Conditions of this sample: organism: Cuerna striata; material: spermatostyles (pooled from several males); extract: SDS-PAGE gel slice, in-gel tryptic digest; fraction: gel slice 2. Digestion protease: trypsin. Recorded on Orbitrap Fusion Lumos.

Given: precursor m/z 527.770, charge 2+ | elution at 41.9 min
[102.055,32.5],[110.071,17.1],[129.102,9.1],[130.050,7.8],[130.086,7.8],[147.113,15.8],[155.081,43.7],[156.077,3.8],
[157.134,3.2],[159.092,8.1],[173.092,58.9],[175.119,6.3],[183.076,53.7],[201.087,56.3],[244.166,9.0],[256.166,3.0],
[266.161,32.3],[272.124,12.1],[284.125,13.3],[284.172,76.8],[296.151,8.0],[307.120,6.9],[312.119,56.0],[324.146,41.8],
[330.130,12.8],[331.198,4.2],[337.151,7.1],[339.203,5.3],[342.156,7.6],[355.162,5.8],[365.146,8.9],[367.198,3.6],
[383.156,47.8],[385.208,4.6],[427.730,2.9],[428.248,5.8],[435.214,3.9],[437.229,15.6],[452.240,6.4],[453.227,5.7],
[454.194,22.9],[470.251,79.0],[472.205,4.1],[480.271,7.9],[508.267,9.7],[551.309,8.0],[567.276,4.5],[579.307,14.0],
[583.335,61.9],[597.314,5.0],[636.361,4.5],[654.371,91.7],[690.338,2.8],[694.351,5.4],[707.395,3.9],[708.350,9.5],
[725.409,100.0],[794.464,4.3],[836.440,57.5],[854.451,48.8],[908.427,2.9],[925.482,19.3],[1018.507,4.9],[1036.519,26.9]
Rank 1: EAEAAIWHK (0.99)
Matched intensity: 82%
Observed mass: 1053.525 Da
Peak annotations:
[102.055,32.5] a1,[110.071,17.1] Imm-H,[129.102,9.1] y1-H2O,[130.050,7.8] ?,[130.086,7.8] y1-NH3,[147.113,15.8] y1,[155.081,43.7] ?,[156.077,3.8] ?,
[157.134,3.2] ?,[159.092,8.1] Imm-W,[173.092,58.9] a2,[175.119,6.3] ?,[183.076,53.7] b2-H2O,[201.087,56.3] b2,[244.166,9.0] ?,[256.166,3.0] int(AAI),
[266.161,32.3] y2-H2O,[272.124,12.1] int(AEA),[284.125,13.3] ?,[284.172,76.8] y2,[296.151,8.0] int(WH-CO),[307.120,6.9] ?,[312.119,56.0] b3-H2O,[324.146,41.8] int(WH),
[330.130,12.8] b3,[331.198,4.2] ?,[337.151,7.1] ?,[339.203,5.3] ?,[342.156,7.6] ?,[355.162,5.8] ?,[365.146,8.9] ?,[367.198,3.6] ?,
[383.156,47.8] b4-H2O,[385.208,4.6] int(EAAI),[427.730,2.9] y7(2+),[428.248,5.8] ?,[435.214,3.9] ?,[437.229,15.6] int(IWH),[452.240,6.4] y3-H2O,[453.227,5.7] y3-NH3,
[454.194,22.9] b5-H2O,[470.251,79.0] y3,[472.205,4.1] b5,[480.271,7.9] ?,[508.267,9.7] int(AIWH),[551.309,8.0] ?,[567.276,4.5] b6-H2O,[579.307,14.0] ?,
[583.335,61.9] y4,[597.314,5.0] ?,[636.361,4.5] ?,[654.371,91.7] y5,[690.338,2.8] ?,[694.351,5.4] ?,[707.395,3.9] ?,[708.350,9.5] ?,
[725.409,100.0] y6,[794.464,4.3] ?,[836.440,57.5] y7-H2O,[854.451,48.8] y7,[908.427,2.9] b8,[925.482,19.3] y8,[1018.507,4.9] ?,[1036.519,26.9] ?